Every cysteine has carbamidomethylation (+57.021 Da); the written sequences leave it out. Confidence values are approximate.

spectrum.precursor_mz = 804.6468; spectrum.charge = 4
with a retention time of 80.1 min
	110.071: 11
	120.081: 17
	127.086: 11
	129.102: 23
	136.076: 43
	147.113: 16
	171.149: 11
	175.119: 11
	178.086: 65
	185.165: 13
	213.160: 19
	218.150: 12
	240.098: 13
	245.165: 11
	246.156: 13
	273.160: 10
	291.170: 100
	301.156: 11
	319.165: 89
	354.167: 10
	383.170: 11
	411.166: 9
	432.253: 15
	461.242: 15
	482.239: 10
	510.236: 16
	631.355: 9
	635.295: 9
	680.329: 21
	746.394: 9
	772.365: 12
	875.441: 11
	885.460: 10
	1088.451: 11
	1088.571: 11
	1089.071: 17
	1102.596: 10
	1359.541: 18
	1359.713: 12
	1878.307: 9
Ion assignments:
147.11: y1 +K
218.15: y2 +A
319.17: b2 +[+42.0106]-YL
432.25: b3 +I
129.10: y1-18
301.16: b2-18
178.09: a1
291.17: a2
185.17: int IV-28
213.16: int IV
411.17: int TDGH
110.07: immonium H
136.08: immonium Y
Proposed peptide: [+42.0106]-YLIVVTDGHPLEGYKEPCGGLEDAVNEAK (60%) / other (40%)

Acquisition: The sample was prepared from Homo sapiens. The peptides come from proteins digested with trypsin. The method of fragmentation was HCD.